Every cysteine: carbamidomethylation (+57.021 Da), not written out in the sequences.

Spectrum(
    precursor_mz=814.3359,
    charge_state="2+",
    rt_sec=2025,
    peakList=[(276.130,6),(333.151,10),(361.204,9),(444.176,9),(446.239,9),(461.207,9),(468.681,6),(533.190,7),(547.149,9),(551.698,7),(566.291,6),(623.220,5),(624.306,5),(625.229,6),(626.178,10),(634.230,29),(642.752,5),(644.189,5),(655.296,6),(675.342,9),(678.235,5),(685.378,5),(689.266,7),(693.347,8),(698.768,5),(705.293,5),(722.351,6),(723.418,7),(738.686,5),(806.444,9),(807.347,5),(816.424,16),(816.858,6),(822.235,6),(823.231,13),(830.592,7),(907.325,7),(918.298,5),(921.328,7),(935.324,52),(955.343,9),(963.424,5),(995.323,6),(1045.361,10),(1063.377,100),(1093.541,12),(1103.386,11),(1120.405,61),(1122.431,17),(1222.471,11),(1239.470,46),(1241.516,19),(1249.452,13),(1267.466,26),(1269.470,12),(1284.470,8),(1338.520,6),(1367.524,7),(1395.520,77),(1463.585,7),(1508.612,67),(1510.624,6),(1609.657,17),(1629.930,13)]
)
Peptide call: EAEGCDCLQGFQIT - high, 99%
PTMs: only the fixed ones
Elemental formula: C66H102N18O26S2
Calculated mass: 1626.6654 Da
Mass error: -5.0 ppm
Backbone bonds with an ion: 8 of 13
Observed mass: 1626.657 Da
Order not shown by the fragments: E1-G4, C5-C7
Fragment matches: 361.204 -> y3; 446.239 -> internal LQGF; 644.189 -> b6-H2O; 675.342 -> y6-H2O; 693.347 -> y6; 806.444 -> y7; 822.235 -> b7; 907.325 -> a8; 935.324 -> b8; 1045.361 -> b9-H2O; 1063.377 -> b9; 1103.386 -> b10-NH3; 1120.405 -> b10; 1239.470 -> a11; 1241.516 -> y10; 1249.452 -> b11-H2O; 1267.466 -> b11; 1367.524 -> a12; 1395.520 -> b12; 1508.612 -> b13

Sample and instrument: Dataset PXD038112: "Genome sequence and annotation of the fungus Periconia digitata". Sample species: Periconia digitata. Experimental condition: strain: Y3 (CNCM I-4278); material: mycelium. Proteins were proteolysed with trypsin. Instrument used: timsTOF Pro.